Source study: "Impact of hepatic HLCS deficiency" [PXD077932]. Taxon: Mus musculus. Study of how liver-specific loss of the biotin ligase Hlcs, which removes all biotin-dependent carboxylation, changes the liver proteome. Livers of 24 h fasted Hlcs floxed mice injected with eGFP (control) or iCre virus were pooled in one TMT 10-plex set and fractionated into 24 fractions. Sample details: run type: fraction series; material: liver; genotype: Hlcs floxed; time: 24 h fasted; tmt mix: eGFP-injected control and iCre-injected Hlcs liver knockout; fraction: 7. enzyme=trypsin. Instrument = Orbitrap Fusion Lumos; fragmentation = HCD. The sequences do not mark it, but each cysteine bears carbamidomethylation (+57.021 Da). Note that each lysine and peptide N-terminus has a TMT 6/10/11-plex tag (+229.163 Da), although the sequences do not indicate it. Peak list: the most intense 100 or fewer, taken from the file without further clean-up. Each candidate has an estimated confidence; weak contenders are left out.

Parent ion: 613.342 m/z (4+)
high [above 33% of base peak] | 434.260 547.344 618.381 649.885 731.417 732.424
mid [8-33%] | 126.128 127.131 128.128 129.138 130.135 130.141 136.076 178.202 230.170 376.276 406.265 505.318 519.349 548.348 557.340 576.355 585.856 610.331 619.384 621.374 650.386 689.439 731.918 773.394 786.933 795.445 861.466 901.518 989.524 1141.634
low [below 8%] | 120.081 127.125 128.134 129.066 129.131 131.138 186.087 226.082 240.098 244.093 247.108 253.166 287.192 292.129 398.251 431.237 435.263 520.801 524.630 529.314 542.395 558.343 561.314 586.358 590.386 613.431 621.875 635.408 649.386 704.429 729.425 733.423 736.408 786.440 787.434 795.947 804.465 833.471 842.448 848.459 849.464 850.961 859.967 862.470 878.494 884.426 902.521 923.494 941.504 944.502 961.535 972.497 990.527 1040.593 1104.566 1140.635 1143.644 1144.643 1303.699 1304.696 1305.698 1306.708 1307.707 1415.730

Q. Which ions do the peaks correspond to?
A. y10++ (649.885) | b3 (547.344) | y11++ (731.417) | b4 (618.381) | b2 (434.260) | y6 (901.518) | y11++ 13C (731.918) | y10++ 13C (650.386) | b6 (861.466) | imm Y (136.076) | y4 (689.439) | y1 (376.276) | reporter (130.135) | y12++ (795.445) | a3 (519.349) | whole tag (230.170) | y12-NH3++ (786.933) | a2 (406.265) | b7 (989.524) | y8++ (585.856) | y2 (505.318) | y9++ (621.374) | reporter (126.128) | reporter (128.128) | reporter (127.131) | y3 (576.355) | b3 13C (548.348) | reporter (130.141) | reporter (129.138) | b4 13C (619.384) | reporter (128.134) | a6 (833.471) | reporter (127.125) | reporter (131.138) | a4 (590.386) | y12++ 13C (795.947) | int NE (244.093) | b6 13C (862.470) | b1 (287.192) | int NE-H2O (226.082) | y12-NH3++ 13C (787.434) | imm F (120.081) | int GALR (398.251) | reporter (129.131) | y6 13C (902.521) | y13++ (859.967) | a7 (961.535) | int GA (129.066) | b7-NH3 (972.497) | y2++ (253.166) | y5 (804.465) | b2 13C (435.263) | y7++ (529.314) | int QY (292.129) | y9++ 13C (621.875) | y7-NH3++ (520.801) | y8++ 13C (586.358) | y13-H2O++ (850.961) | y7-NH3 (1040.593) | int AN (186.087) | y3-H2O (558.343) | b7 13C (990.527)

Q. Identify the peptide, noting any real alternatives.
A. GFLANEQYGALRPDLAEK - high

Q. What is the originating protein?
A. 5'(3')-deoxyribonucleotidase, cytosolic type (Nt5c, Q9JM14), residues 45 to 62.

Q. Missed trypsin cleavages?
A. Count: 0.

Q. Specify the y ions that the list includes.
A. y1, y2, y3, y4, y5, y6, y7, y8, y9, y10, y11, y12 and y13.